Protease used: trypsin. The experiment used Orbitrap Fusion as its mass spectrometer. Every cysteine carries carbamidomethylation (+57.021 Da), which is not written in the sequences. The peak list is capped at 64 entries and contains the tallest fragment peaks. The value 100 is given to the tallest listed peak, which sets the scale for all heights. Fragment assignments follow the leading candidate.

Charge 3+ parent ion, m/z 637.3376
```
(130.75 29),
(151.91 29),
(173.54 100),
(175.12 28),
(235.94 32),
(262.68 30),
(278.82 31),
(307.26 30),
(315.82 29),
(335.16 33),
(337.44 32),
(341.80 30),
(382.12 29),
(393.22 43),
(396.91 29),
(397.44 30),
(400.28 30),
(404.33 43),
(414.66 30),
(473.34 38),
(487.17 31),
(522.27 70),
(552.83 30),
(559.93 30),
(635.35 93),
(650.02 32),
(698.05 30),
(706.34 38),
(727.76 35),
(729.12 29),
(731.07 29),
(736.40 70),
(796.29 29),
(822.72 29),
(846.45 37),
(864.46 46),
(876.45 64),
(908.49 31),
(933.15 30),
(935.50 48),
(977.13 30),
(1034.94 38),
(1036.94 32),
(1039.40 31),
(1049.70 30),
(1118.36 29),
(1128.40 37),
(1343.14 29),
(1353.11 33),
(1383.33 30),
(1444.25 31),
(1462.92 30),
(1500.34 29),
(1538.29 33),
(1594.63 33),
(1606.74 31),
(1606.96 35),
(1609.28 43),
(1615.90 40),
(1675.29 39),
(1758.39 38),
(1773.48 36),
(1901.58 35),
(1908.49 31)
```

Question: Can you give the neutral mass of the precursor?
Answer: Mass (neutral) 1908.991 Da, computed as (m/z − 1.00728) × 3.

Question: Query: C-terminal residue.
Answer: R (arginine).

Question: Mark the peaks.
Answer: 175.12 = y1, 393.22 = y3, 522.27 = y4, 635.35 = y5, 736.40 = y6, 846.45 = y7-18, 864.46 = y7, 876.45 = b8, 935.50 = y8

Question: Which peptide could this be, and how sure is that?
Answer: VAVAKYDEVAQTLEFAR (0.99)